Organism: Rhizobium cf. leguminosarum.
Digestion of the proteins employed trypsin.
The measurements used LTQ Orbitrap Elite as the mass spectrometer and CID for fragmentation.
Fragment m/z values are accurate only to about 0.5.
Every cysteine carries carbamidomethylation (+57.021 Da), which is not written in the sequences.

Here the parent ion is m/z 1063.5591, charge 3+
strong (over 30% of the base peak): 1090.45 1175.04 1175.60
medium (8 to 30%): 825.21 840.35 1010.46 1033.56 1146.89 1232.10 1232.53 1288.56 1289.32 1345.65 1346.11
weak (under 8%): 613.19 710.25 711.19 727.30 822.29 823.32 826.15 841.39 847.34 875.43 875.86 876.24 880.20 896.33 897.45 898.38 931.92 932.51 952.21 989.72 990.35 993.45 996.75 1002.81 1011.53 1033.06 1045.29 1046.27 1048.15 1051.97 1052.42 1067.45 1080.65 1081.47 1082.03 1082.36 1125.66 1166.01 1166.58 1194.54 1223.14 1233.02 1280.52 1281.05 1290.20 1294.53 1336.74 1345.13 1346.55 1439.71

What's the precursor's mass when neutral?
A neutral mass of 3187.655 Da follows from (m/z − 1.00728) × 3.

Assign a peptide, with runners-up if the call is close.
AITDVINIGIGGSDLGPVMATLALAPFHDGPR
Est. probability: 99%
Other possibilities: none in contention

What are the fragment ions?
613.19 -> b6 | 727.30 -> b7 | 823.32 -> b8-NH3 | 825.21 -> y7 | 826.15 -> y7 isotope | 840.35 -> b8 | 841.39 -> b8 isotope | 875.43 -> y17^2+ | 896.33 -> y8 | 897.45 -> b9 | 898.38 -> b9 isotope | 931.92 -> y18^2+ | 993.45 -> b10-NH3 | 1010.46 -> b10 | 1033.06 -> y20^2+ | 1067.45 -> b11 | 1090.45 -> b23^2+ or y22^2+ | 1146.89 -> y23^2+ or b24^2+ | 1175.60 -> y24^2+ | 1194.54 -> b13-NH3 | 1232.10 -> y25^2+ | 1288.56 -> y26^2+ | 1294.53 -> y12 | 1345.65 -> y27^2+ | 1439.71 -> b15